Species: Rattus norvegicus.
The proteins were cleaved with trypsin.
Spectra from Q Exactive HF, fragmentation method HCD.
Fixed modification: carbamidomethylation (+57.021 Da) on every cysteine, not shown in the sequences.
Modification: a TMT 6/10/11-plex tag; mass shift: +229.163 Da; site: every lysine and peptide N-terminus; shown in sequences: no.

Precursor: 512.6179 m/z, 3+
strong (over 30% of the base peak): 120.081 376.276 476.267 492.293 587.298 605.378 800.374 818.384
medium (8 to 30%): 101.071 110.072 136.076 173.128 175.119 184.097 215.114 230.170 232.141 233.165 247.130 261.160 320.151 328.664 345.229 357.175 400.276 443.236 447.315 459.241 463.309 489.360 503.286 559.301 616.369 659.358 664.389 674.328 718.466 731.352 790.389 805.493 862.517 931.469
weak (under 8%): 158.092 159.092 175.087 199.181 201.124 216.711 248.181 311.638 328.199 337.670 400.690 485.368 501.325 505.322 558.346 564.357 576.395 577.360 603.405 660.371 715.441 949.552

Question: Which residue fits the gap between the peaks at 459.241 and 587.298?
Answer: Gap of 128.057 observed, consistent with residue mass 128.059 for glutamine (Q).

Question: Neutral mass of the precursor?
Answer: Using (m/z − 1.00728) × 3, the mass is 1534.832 Da.

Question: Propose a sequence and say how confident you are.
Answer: DNQSGSLLFIGR 99%

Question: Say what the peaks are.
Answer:
- 101.07: imm(Q)
- 120.08: imm(F)
- 158.09: y1-NH3
- 173.13: SL-CO internal
- 175.12: y1
- 201.12: SL internal
- 215.11: y2-NH3
- 230.17: cleaved tag
- 232.14: y2
- 233.17: LF-CO internal
- 261.16: LF internal
- 328.20: y3-NH3
- 459.24: b2
- 492.29: y4
- 559.30: a3
- 587.30: b3
- 605.38: y5
- 674.33: b4
- 718.47: y6
- 731.35: b5
- 790.39: a6
- 800.37: b6-H2O
- 805.49: y7
- 818.38: b6
- 862.52: y8
- 931.47: b7
- 949.55: y9

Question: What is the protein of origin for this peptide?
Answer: Serpin H1 (Serpinh1, P29457), residues 393 to 404.

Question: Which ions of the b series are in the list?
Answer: b2, b3, b4, b5, b6 and b7.

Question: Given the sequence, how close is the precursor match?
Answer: Theory gives m/z 512.6175; the error is then +0.8 ppm.